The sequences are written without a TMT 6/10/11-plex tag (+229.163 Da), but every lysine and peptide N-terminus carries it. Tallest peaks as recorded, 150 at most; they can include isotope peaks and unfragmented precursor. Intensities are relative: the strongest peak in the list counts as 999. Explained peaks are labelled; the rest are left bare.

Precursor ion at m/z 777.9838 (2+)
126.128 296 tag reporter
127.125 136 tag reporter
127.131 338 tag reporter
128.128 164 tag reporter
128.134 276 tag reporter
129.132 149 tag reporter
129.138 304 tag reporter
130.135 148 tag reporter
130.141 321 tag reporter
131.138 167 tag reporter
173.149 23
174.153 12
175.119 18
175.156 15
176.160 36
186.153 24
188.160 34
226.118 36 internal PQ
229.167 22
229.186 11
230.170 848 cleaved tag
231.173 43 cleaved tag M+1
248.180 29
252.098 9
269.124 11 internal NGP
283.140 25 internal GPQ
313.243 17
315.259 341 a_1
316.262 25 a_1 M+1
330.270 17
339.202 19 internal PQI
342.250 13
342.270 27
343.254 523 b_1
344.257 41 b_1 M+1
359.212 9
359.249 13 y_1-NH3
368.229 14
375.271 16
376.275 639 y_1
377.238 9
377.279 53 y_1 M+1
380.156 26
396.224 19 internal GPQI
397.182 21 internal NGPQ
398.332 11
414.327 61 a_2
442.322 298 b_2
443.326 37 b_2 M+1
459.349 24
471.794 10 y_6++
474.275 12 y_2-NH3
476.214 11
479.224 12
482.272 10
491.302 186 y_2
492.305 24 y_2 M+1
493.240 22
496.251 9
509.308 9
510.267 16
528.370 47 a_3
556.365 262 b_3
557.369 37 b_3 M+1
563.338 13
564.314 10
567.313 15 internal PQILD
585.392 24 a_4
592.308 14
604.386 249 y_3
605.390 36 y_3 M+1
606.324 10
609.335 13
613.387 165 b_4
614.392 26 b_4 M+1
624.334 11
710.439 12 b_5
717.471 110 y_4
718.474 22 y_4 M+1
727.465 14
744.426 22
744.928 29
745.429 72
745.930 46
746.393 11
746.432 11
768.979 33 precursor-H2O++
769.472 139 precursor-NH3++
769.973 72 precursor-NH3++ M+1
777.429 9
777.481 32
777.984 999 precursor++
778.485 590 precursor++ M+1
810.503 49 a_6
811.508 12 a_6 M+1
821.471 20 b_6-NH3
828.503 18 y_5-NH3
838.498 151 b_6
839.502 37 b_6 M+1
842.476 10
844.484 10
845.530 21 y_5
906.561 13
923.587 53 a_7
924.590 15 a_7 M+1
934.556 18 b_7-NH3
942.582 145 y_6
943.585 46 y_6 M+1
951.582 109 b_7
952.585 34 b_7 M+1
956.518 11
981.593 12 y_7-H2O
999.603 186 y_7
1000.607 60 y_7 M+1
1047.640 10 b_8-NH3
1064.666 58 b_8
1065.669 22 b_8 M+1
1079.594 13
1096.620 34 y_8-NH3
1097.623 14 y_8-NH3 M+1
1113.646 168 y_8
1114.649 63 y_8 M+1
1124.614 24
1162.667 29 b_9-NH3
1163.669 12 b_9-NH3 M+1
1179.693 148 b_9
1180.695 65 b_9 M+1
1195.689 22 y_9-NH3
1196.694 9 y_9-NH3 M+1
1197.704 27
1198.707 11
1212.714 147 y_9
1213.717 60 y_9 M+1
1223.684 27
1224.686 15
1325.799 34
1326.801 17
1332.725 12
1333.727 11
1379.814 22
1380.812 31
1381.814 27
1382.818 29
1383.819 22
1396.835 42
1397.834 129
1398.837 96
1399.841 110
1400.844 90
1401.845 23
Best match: IVNGPQILDK
Probability correct: 0.99
PTMs: only the fixed ones; Molecular formula: C65[13C]8H125N15[15N]2O19; Monoisotopic mass: 1553.9547 Da; Precursor mass error: -1.0 ppm; Intensity explained: 86%; Bond coverage: 9 of 9; Precursor neutral mass: 1553.953 Da; Residues the ladder does not order: none

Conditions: This one is from Drosophila melanogaster. Proteins were subjected to digestion with trypsin. Spectra were recorded on Orbitrap Fusion using HCD fragmentation.